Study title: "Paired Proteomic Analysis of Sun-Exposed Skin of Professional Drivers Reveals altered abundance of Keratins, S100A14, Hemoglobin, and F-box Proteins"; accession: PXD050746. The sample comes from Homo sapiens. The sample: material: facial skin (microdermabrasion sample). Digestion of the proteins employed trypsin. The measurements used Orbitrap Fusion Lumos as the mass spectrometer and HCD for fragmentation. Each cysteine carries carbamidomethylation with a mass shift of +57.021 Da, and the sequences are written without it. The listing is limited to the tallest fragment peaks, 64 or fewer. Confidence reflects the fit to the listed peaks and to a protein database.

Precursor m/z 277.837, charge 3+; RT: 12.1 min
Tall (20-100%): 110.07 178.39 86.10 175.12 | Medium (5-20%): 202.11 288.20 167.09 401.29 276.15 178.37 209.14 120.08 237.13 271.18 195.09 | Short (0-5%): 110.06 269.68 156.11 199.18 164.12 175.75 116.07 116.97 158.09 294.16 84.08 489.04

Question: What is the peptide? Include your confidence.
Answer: {"HVGHLLR": "firm, 98%"}

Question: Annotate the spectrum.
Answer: 86.10 L/I immonium | 110.07 H immonium | 158.09 y1-NH3 | 167.09 internal-GH-CO | 175.12 y1 | 195.09 internal-GH | 209.14 a2 | 237.13 b2 | 269.68 y4 2+ | 271.18 y2-NH3 | 276.15 b3-H2O | 288.20 y2 | 294.16 b3 | 401.29 y3

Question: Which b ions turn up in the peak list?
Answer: b2 and b3.